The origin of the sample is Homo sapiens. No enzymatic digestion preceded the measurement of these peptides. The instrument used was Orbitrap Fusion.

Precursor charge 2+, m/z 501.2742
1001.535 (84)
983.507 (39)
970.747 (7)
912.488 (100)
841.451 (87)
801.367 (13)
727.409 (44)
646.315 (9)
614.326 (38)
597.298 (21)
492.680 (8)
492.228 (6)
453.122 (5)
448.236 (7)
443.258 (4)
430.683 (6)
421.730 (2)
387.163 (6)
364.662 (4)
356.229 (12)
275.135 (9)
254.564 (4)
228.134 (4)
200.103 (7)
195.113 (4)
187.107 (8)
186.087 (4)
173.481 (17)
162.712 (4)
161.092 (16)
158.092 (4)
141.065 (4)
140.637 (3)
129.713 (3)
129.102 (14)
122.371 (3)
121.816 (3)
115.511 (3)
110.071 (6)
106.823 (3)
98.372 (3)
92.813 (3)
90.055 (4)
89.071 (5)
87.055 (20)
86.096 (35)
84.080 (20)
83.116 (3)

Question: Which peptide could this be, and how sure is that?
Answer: KVQSGNINAA
Assignment confidence: high, 99%
Competing matches: none close

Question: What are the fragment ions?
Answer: 912.488 = b9, 841.451 = b8, 1001.535 = precursor, 727.409 = b7, 614.326 = b6, 86.096 = imm(L/I), 597.298 = b6-NH3, 87.055 = imm(N), 84.080 = imm(K-NH3), 161.092 = y2, 356.229 = b3, 275.135 = y3, 646.315 = y7, 448.236 = b9-NH3^2+, 387.163 = int. QSGN, 186.087 = int. NA, 90.055 = y1, 228.134 = int. VQ, 443.258 = b4, 158.092 = int. NA-CO

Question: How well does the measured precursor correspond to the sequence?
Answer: The deviation from the calculated m/z of 501.2724 is +3.7 ppm.

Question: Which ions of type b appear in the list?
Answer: b3, b4, b6, b7, b8 and b9.

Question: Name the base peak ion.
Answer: That peak, m/z 912.488, is b9: the first 9 residues (KVQSGNINA), charge 1+.

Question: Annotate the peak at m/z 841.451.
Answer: m/z 841.451 is labelled b8, which refers to the first 8 residues (KVQSGNIN), charge 1+.